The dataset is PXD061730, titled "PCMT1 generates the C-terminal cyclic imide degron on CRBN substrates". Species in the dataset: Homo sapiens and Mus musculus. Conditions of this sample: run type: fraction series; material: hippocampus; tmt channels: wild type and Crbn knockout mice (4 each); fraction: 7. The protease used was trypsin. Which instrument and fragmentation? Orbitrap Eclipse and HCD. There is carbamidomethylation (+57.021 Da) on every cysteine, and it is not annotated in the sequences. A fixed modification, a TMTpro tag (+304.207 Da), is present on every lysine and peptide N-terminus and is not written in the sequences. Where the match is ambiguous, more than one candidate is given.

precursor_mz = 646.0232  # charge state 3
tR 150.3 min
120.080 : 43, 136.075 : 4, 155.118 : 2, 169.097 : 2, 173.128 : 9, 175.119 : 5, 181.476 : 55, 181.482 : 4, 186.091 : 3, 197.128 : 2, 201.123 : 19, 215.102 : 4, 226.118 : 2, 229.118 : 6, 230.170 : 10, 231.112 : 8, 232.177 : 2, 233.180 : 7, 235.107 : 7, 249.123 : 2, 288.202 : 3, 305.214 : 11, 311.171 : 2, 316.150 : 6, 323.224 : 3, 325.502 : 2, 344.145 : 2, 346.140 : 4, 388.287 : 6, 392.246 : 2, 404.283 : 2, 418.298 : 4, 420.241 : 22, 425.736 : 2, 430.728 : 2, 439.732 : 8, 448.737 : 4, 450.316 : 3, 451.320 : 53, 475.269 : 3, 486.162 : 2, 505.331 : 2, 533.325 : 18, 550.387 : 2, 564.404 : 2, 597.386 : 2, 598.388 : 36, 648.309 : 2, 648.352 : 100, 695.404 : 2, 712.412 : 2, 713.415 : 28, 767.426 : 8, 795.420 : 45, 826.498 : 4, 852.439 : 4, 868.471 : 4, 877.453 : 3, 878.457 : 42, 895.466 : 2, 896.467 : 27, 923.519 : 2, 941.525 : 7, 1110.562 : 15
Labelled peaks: b3 (648.352) | y1 (451.320) | b4 (795.420) | imm(F) (120.080) | b5-18 (878.457) | y2 (598.388) | y3 (713.415) | b5 (896.467) | b1 (420.241) | internal TV (201.123) | b2 (533.325) | b7 (1110.562) | cleaved tag (305.214) | internal TV-28 (173.128) | a4 (767.426) | internal FT-18 (231.112) | y5 (941.525) | internal LD (229.118) | internal TVD (316.150) | y4 (826.498) | a5 (868.471) | internal VD (215.102) | internal DLD (344.145) | y3-18 (695.404) | a2 (505.331) | internal FT (249.123) | a1 (392.246) | y5-18 (923.519)
Candidate peptides:
1. DLDFTVDLDFK, probability 99%
Formula: C77[13C]14H140N14[15N]4O27; Theoretical neutral mass: 1935.0486 Da; Explained intensity: 76%; Bonds covered: 10 of 10; Residues whose order the peaks leave open: none